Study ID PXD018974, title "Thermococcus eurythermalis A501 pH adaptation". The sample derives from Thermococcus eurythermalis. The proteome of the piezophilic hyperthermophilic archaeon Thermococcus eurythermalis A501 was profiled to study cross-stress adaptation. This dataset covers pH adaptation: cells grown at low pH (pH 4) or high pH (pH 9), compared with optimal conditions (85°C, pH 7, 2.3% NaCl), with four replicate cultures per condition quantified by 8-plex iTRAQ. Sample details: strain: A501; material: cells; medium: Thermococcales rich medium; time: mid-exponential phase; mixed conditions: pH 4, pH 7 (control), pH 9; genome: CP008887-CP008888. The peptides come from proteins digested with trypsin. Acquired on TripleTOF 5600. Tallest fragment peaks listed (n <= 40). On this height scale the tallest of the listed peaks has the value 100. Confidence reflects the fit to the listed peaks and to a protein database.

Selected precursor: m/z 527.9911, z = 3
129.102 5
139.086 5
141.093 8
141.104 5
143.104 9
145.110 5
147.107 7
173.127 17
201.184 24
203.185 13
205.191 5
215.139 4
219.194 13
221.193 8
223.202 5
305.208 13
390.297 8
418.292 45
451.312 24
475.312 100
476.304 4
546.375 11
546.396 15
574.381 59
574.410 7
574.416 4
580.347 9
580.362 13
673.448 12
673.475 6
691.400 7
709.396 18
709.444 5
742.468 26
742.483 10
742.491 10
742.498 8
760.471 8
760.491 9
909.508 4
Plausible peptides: {"[iTRAQ8plex]-LGVVSIEEK[iTRAQ8plex]": "99%"}
PTMs: an iTRAQ 8-plex tag on the N-terminus and an iTRAQ 8-plex tag on K9
Chemical formula: C57[13C]14H124N16[15N]2O21
Calculated monoisotopic mass: 1580.9599 Da
Precursor error: -5.3 ppm
Cleavages seen: 8 of 8
Source protein: DNA-directed RNA polymerase subunit beta (TEU_06565, A0A097QU87)
Protein positions: 505-513
Neutral mass: 1580.951 Da
Annotation: whole tag at 305.208, a1+ at 390.297, b1+ at 418.292, y1+ at 451.312, b2+ at 475.312, b3+ at 574.381, y2+ at 580.362, b4+ at 673.448, y3+ at 709.396, b5-H2O+ at 742.468, b5+ at 760.471, y5+ at 909.508